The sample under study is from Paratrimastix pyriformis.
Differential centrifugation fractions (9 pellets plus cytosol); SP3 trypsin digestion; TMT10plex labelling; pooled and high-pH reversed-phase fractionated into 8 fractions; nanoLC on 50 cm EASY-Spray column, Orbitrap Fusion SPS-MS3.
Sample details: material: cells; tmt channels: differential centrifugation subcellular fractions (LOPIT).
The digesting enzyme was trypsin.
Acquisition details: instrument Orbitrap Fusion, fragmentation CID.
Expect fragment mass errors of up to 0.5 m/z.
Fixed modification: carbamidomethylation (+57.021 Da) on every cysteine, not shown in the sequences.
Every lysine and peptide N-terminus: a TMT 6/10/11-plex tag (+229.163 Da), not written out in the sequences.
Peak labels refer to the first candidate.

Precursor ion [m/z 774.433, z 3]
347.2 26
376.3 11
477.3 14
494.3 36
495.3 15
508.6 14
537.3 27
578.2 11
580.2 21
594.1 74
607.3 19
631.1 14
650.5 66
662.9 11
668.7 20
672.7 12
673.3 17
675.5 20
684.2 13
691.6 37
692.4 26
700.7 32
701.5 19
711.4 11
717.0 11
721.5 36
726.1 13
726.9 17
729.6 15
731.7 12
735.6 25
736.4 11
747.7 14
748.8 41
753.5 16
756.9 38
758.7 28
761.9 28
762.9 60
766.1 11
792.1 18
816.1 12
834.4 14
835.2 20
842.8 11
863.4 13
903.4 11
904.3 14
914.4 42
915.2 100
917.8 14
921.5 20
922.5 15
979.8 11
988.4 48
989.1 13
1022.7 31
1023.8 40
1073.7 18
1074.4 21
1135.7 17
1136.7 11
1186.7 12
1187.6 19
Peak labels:
y3 347.2
y4-NH3 477.3
y4 494.3
y4 M+1 495.3
b10^2+ 594.1
y5 607.3
b11^2+ 650.5
b4 691.6
b12^2+ 700.7
y6 721.5
y16^2+ 816.1
y7 834.4
b16^2+ 914.4
y8 921.5
b17^2+ 988.4
y9 1022.7
b18^2+ 1023.8
b9 1073.7
b19^2+ 1074.4
y10 1135.7
y10 M+1 1136.7
b10 1186.7
Rank 1: QYGLGPNGGILTSLNLFATR
P(correct): 99%
Close rivals: n/a
Modified residues: only the fixed ones; Formula: C102[13C]4H170N27[15N]O30; Explained intensity: 43%; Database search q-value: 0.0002; Organism: Paratrimastix pyriformis; Measured neutral mass: 2320.277 Da; Residues whose order the peaks leave open: Q1-L4, G5-G9